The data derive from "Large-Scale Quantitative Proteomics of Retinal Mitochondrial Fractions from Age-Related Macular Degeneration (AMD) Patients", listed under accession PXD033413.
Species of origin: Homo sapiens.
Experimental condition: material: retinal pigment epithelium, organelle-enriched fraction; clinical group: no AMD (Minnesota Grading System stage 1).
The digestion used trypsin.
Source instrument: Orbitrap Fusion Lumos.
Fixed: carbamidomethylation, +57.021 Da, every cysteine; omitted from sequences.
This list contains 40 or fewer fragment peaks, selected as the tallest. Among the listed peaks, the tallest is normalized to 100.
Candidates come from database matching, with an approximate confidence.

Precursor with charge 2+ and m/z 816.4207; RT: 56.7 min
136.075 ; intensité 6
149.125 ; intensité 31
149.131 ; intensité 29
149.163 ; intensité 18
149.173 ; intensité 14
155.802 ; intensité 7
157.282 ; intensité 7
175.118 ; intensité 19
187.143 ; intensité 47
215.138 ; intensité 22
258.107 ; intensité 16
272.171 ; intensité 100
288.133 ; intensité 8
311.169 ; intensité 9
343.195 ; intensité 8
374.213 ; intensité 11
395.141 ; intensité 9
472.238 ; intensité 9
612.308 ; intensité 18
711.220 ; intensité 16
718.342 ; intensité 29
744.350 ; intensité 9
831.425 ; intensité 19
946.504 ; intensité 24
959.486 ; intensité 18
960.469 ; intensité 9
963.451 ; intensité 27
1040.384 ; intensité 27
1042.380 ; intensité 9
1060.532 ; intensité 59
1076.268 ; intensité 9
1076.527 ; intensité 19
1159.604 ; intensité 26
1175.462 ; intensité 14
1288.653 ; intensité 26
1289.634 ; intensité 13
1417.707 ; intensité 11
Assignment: TIVNQISYTPQDPR
Confidence: highly likely, 90%
Mods: none | Formula: C71H114N20O24 | Backbone bonds with an ion: 6 of 13 | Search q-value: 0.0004 | Species: Homo sapiens | Neutral mass: 1630.827 Da | Residues the ladder does not order: T1-I2, V3-Q5, S7-T9, P10-D12
Fragment assignments: 272.171: y2, 187.143: a2, 963.451: y8, 215.138: b2, 175.118: y1, 1076.527: y9, 612.308: y5, 1417.707: y12, 136.075: Imm-Y
Likely co-fragmented peptide: TLQEVTQLSQEAQR, 2+, precursor 815.92. Ions: 343.195: b3, 374.213: y3, 472.238: b4, 718.342: y6, 831.425: y7, 959.486: y8, 1060.532: y9, 1159.604: y10, 1288.653: y11